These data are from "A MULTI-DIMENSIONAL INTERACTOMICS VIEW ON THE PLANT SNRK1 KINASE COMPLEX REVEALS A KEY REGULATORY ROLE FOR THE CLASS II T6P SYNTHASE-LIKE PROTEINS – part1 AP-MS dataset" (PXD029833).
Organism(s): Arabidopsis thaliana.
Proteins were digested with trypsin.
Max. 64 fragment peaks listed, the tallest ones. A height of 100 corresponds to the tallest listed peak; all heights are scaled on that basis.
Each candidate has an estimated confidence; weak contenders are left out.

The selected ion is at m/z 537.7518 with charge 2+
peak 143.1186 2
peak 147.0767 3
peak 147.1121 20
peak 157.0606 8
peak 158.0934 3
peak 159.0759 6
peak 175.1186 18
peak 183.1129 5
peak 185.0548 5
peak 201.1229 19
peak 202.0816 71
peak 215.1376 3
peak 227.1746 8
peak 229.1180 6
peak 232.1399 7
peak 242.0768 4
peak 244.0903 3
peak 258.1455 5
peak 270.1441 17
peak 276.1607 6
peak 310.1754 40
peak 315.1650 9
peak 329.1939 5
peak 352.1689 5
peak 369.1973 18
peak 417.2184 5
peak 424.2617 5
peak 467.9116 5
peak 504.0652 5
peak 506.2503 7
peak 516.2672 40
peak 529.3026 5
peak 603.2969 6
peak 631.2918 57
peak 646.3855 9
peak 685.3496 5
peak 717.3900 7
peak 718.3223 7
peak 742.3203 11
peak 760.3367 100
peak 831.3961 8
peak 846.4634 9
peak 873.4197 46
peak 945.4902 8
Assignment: SNIEDFHGR (99%)
Mass error: +0.0 ppm
Matched intensity: 61%
Bonds covered: 7 of 8
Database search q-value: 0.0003
Precursor neutral mass: 1073.489 Da
Order not fixed by the main ion series: S1-N2
Peak assignments: y1 175.1186, y2 232.1399, y3 369.1973, y4 516.2672, y5 631.2918, y6 760.3367, y7 873.4197, b2 202.0816, b3 315.1650, y1-NH3 158.0934, y3-NH3 352.1689, y6-H2O 742.3203, b2-NH3 185.0548